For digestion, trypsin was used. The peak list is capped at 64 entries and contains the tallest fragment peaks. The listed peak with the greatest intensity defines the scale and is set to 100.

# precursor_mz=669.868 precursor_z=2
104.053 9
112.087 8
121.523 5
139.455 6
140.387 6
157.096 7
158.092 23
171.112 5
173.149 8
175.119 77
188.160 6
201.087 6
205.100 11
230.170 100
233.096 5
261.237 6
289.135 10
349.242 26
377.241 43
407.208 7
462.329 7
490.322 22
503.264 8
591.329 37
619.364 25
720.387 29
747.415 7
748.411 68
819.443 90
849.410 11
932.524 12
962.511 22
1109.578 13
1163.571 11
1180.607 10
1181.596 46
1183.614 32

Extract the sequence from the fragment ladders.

Precursor: m/z 669.868; charge: 2+; neutral mass: 1337.721 Da.

The y-ion series, read from the C-terminus, with a start of 19.018 (water plus a proton):
y1 175.119: +156.101 = R
y3 407.208: +232.089 = possibly M + T (order not shown)
y5 591.329: +184.121 = possibly A + L/I (order not shown)
y7 849.410: +258.081 = tentatively E + E
y8 962.511: +113.101 = L/I
Step from the last y ion to MH+: 376.22 = F with the terminal +229.16

b series, reading in from the N-terminus, initial value a proton (1.007):
b1 377.241: +376.234 = F with the terminal +229.16
b2 490.322: +113.081 = L/I
b3 619.364: +129.042 = tentatively E
b4 748.411: +129.047 = E
b5 819.443: +71.032 = A
b6 932.524: +113.081 = L/I
Between the last b ion and the whole peptide (MH+ - H2O): 388.19 = a gap, not read here

Result: [TMT6plex]-FL[gap 129.042]EAL[gap 232.089]R, incomplete where a mass is shown. L is written for L/I.

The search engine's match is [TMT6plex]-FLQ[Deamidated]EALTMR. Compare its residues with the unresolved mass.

Q[Deamidated] weighs 129.043, for the gap of 129.042.
TM weighs 232.088, for the gap of 232.089.
Calculated mass 1337.722 Da; observed 1337.721 Da.

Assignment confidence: 99%
Matched peaks: imm M at 104.053, imm R-NH3 at 112.087, y(1)-NH3 at 158.092, y(1) at 175.119, int EA at 201.087, int TM-CO at 205.100, intact tag at 230.170, int TM at 233.096, y(2)-NH3 at 289.135, a(1) at 349.242, b(1) at 377.241, y(3) at 407.208, a(2) at 462.329, b(2) at 490.322, y(4)-NH3 at 503.264, y(5) at 591.329, b(3) at 619.364, b(4) at 748.411, b(5) at 819.443, y(7) at 849.410, b(6) at 932.524, y(8) at 962.511